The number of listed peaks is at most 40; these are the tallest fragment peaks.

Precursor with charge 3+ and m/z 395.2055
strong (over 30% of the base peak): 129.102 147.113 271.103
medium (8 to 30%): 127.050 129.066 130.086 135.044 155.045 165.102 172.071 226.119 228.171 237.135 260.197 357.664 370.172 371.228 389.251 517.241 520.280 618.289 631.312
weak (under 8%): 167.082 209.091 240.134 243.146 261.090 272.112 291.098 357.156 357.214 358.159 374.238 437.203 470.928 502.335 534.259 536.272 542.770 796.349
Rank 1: VKEYQM(+15.99)ELK 0.99
Mods: oxidation on M6 | Molecular formula: C52H86N12O17S | Calculated mass: 1182.5955 Da | Mass error: -0.7 ppm | Protein: DNA repair protein RAD50 (RAD50, Q92878) | Order not shown by the fragments: M6-E7
Matched peaks: 129.102 -> y(1)-H2O, 130.086 -> y(1)-NH3, 147.113 -> y(1), 228.171 -> b(2), 260.197 -> y(2), 357.214 -> b(3), 371.228 -> y(3)-H2O, 520.280 -> b(4), 534.259 -> y(8)-NH3^2, 536.272 -> y(4), 542.770 -> y(8)^2, 631.312 -> b(5)-NH3

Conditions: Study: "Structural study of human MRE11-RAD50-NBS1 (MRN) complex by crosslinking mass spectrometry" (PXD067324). organism=Homo sapiens. MRN (Expi293F) with 80 bp dsDNA, ATP and ATM crosslinked with BS3, SDS-PAGE, in-gel trypsin digestion, C18 StageTips; EASY-nLC 1200 55 cm C18 column, Orbitrap Exploris 480 DDA top10, stepped HCD; xiSEARCH crosslink search. Conditions of this sample: material: purified recombinant MRN complex with ATM and DNA; strain: Expi293F (expression host); treatment: BS3 crosslinking with 80 bp dsDNA, ATP and ATM; extract: in-gel trypsin digest. The peptides result from digestion with trypsin. The instrument was Orbitrap Exploris 480. Peaks come from MaxQuant's processed lists, in which most multiply charged fragments are given as 1+.